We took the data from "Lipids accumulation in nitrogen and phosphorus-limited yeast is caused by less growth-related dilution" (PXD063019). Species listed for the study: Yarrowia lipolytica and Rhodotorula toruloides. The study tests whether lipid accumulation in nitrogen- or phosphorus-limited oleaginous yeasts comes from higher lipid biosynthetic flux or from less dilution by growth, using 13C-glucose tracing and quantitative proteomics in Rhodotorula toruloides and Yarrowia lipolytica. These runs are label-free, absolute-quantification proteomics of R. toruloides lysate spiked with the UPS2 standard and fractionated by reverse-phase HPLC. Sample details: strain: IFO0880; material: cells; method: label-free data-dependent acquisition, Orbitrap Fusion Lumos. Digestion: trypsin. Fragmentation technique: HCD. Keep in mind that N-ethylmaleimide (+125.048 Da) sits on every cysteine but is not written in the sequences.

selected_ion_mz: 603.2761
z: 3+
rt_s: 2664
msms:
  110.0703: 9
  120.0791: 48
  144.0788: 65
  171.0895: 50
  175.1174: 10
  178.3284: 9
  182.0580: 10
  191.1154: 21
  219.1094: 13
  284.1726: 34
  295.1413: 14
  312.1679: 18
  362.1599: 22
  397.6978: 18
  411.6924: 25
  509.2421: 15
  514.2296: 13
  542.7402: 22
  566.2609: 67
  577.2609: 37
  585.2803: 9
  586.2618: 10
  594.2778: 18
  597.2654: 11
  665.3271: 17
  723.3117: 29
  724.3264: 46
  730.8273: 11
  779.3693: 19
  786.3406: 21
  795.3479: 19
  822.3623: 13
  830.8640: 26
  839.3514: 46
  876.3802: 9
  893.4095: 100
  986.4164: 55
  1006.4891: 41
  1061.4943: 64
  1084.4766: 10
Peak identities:
175.1174	y1+ +R
577.2609	y5+
724.3264	y6+ +F
839.3514	y7+ +D
986.4164	y8+ +F
730.8273	y12++
795.3479	y13++ +E
830.8640	y14++ +A
219.1094	b2+ +FA
586.2618	b5+ +EHT
723.3117	b6+ +H
362.1599	b6++
411.6924	b7++ +V
1084.4766	b9+ +FD
542.7402	b9++
786.3406	y13-H2O++
822.3623	y14-NH3++
191.1154	a2+
597.2654	prec-H2O+++
110.0703	H immonium
120.0791	F immonium
Assignment: FAEHTHVFDFSNNSR
Conf.: 0.99
Formula: C80H110N24O25
Calculated monoisotopic mass: 1806.8074 Da
Matched intensity: 46%
Measured neutral mass: 1806.806 Da
Residues the ladder does not order: H4-T5, S11-S14